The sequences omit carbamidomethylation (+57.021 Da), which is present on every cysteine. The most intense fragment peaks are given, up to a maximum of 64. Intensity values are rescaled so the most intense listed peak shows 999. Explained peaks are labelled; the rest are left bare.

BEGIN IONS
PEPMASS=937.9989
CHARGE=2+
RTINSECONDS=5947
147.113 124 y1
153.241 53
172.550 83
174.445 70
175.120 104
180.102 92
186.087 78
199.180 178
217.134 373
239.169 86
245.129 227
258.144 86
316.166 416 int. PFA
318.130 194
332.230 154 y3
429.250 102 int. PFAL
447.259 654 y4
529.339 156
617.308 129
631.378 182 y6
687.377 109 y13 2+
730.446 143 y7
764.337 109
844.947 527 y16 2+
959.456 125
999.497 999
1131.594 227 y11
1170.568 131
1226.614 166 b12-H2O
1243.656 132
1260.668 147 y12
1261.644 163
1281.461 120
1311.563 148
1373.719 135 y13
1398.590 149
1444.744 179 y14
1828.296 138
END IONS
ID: SVPFALESENAVALN(+0.98)GKK
Match confidence: confident
Formula: C83H135N21O28; Precursor mass error: +2.5 ppm; Bond coverage: 10 of 17; Taxon: Bdellovibrio bacteriovorus; Observed mass: 1873.983 Da

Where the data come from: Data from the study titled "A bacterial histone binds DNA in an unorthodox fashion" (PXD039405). Experimental condition: organism: Bdellovibrio bacteriovorus; material: cells; extract: whole cell extract; method: Q Exactive, HCD, 120 min gradient. The peptides result from digestion with trypsin. Precursors were fragmented using HCD.